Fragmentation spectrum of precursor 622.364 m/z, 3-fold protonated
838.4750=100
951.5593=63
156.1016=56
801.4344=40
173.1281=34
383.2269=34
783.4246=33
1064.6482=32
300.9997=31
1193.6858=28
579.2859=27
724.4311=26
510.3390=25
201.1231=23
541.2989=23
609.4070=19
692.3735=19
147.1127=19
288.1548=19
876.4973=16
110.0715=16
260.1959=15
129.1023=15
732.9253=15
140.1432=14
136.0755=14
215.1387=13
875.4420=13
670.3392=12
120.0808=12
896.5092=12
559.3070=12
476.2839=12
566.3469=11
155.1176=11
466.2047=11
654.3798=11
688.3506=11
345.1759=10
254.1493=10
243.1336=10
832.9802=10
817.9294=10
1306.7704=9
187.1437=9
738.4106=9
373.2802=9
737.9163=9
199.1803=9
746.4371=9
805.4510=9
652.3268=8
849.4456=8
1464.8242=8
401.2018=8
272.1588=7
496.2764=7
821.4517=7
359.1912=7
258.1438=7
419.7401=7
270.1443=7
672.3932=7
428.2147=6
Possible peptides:
* ISK(+72.02)GTIEIINDVHILK - 0.90
Modifications: lactylation on K3
Monoisotopic mass: 1864.0670 Da
Backbone bonds with an ion: 14 of 15
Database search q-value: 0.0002
Source protein: 60S acidic ribosomal protein P0 (LOC113202923, A0A6J1RW12)
Residues whose order the peaks leave open: G4-T5
Fragment matches:
838.4750=100 y7
951.5593=63 y8
156.1016=56 unassigned
801.4344=40 b7
173.1281=34 a2
383.2269=34 b3-H2O
783.4246=33 b7-H2O
1064.6482=32 y9
300.9997=31 unassigned
1193.6858=28 y10
579.2859=27 unassigned
724.4311=26 y6
510.3390=25 y4
201.1231=23 b2
541.2989=23 b5-H2O
609.4070=19 y5
692.3735=19 unassigned
147.1127=19 y1
288.1548=19 internal-SK(+72.02)
876.4973=16 y15²⁺
110.0715=16 Imm-H
260.1959=15 y2
129.1023=15 y1-H2O
732.9253=15 y13²⁺
140.1432=14 unassigned
136.0755=14 unassigned
215.1387=13 internal-TI
875.4420=13 unassigned
670.3392=12 unassigned
120.0808=12 unassigned
896.5092=12 b8-H2O
559.3070=12 b5
476.2839=12 y8²⁺
566.3469=11 unassigned
155.1176=11 unassigned
466.2047=11 internal-NDVH
654.3798=11 b6-H2O
688.3506=11 unassigned
345.1759=10 internal-SK(+72.02)G
254.1493=10 internal-GTI-H2O
243.1336=10 internal-IE
832.9802=10 y14²⁺
817.9294=10 unassigned
1306.7704=9 y11
187.1437=9 y3²⁺
738.4106=9 unassigned
373.2802=9 y3
737.9163=9 unassigned
199.1803=9 unassigned
746.4371=9 unassigned
805.4510=9 unassigned
652.3268=8 unassigned
849.4456=8 unassigned
1464.8242=8 unassigned
401.2018=8 internal-GTIE
272.1588=7 internal-GTI
496.2764=7 unassigned
821.4517=7 y7-NH3
359.1912=7 internal-K(+72.02)GT
258.1438=7 internal-K(+72.02)G
419.7401=7 y7²⁺
270.1443=7 internal-SK(+72.02)-H2O
672.3932=7 b6
428.2147=6 unassigned

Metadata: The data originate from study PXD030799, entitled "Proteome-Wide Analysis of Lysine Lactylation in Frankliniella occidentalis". Sample source (organism): Frankliniella sp. BIOUG14947-G11. Sample details: material: whole insect; extract: anti-lactyllysine immunoaffinity enrichment. The peptides come from proteins digested with trypsin. The mass spectrometer used was Q Exactive HF, with HCD as the fragmentation method.